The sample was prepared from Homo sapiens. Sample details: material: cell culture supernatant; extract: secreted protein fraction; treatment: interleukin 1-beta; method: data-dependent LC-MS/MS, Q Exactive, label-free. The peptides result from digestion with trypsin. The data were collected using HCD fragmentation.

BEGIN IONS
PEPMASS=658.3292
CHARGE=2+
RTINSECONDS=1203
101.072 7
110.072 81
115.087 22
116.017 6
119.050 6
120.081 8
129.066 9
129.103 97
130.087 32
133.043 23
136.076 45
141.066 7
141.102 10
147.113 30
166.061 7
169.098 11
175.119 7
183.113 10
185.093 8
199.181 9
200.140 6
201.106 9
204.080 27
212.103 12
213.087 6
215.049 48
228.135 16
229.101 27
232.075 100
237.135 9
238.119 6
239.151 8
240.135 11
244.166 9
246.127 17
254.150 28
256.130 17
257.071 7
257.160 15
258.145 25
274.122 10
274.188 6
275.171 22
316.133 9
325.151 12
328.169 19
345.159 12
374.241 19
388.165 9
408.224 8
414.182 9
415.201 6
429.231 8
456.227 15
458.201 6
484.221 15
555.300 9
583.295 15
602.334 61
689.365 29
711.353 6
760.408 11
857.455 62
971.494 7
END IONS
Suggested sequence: AC[Carbamidomethyl]LNPASPMVQK
Certainty: confident, 99%
Mods: carbamidomethylation on C2; Chemical formula: C55H94N16O17S2; Matched intensity: 57%; Protein's organism: Homo sapiens
What each peak is: 101.072 imm Q, 129.103 y1-H2O, 130.087 y1-NH3, 133.043 imm C(cam), 147.113 y1, 204.080 a2, 232.075 b2, 238.119 internal PAS-H2O, 256.130 internal PAS, 257.160 y2-H2O, 258.145 y2-NH3, 275.171 y2, 316.133 internal SPM, 328.169 internal PMV, 345.159 b3, 374.241 y3, 388.165 internal C[Carbamidomethyl]LN, 415.201 internal SPMV, 429.231 y8++, 456.227 internal PMVQ, 484.221 internal PASPM, 583.295 internal PASPMV, 602.334 y5, 689.365 y6, 760.408 y7, 857.455 y8, 971.494 y9